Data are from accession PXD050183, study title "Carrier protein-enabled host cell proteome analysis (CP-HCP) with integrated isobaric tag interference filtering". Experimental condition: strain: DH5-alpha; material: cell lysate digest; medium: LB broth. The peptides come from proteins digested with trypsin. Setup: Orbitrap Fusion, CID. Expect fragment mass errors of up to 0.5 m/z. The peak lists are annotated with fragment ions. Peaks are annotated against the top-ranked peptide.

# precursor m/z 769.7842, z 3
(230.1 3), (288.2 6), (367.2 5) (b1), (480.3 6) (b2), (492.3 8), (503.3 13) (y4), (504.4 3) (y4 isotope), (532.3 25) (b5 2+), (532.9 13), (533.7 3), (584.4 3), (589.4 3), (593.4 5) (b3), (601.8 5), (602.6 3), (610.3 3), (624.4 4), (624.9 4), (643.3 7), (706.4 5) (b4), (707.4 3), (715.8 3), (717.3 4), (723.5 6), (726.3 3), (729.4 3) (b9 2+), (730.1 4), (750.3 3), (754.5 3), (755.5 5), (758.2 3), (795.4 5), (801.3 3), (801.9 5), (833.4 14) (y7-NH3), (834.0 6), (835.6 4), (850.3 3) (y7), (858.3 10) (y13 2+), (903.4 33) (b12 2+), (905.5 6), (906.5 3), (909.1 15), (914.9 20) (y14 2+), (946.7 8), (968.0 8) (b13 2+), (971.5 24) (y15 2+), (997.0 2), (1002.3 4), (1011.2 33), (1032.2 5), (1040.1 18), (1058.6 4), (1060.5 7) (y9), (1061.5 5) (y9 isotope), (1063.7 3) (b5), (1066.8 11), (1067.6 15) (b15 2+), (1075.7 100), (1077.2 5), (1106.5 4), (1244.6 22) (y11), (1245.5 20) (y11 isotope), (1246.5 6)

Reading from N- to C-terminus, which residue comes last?
R, arginine.

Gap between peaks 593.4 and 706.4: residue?
That is a gap of 113.0, so it matches leucine or isoleucine (L/I) (residue mass 113.1).

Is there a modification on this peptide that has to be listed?
Yes - a TMT 6/10/11-plex tag on the N-terminus and a TMT 6/10/11-plex tag on K5.

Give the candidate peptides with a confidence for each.
(+229.16)-HILLK(+229.16)PSPIMTDEQAR 0.99

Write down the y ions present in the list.
y4, y7, y9, y11, y13, y14 and y15.